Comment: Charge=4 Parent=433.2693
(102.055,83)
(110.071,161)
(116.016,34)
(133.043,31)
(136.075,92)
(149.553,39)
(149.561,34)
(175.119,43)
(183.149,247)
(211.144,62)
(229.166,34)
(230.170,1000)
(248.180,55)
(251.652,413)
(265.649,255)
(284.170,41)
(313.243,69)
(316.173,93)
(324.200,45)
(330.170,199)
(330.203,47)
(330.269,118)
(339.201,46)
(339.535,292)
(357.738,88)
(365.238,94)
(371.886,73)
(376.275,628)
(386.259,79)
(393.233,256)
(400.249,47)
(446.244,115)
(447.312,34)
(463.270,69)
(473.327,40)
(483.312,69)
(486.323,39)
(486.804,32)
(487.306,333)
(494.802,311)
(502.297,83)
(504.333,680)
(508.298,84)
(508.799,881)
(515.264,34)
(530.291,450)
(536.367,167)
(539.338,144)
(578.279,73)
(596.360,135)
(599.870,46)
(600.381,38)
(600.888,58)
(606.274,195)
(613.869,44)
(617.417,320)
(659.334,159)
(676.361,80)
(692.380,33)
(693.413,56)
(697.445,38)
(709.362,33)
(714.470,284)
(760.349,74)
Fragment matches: 376.275 y1 +K(tmt), 504.333 y2 +Q, 617.417 y3 +L, 714.470 y4 +P, 357.738 y4^2+, 536.367 y5^2+ +K(tmt), 600.888 y6^2+ +E, 393.233 b1 +(tmt)-Y, 530.291 b2 +H, 265.649 b2^2+, 659.334 b3 +E, 330.170 b3^2+, 508.799 b4^2+ +K(tmt), 339.535 b4^3+, 371.886 b5^3+ +P, 613.869 b6^2+ +L, 486.323 y2-H2O, 487.306 y2-NH3, 697.445 y4-NH3, 365.238 a1, 502.297 a2, 183.149 int. PL-CO, 211.144 int. PL, 339.201 int. PLQ, 102.055 immonium E, 110.071 immonium H, 136.075 immonium Y, 230.170 tag ion
Rank 1: (tmt)-YHEK(tmt)PLQK(tmt)
Match probability: 99%
Modified residues: a TMT 6/10/11-plex tag on the N-terminus, a TMT 6/10/11-plex tag on K4 and a TMT 6/10/11-plex tag on K8 | Calculated mass: 1729.0495 Da | Mass error: -0.8 ppm | Intensity explained: 71% | Bonds covered: 7 of 7 | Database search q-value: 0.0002 | Taxon: Chaetomium thermophilum | Residues the ladder does not order: none

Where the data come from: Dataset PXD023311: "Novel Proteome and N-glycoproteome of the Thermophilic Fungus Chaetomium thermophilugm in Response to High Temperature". The sample was prepared from Thermochaetoides thermophila. Conditions of this sample: strain: CGMCC 3.17990; material: mycelium; medium: CCM medium; time: 3 days growth; temperature: 30, 50 and 55 °C mixed in one TMT set; fraction: 14. Enzyme: trypsin. Tandem mass spectra were obtained on Q Exactive Plus by means of HCD fragmentation.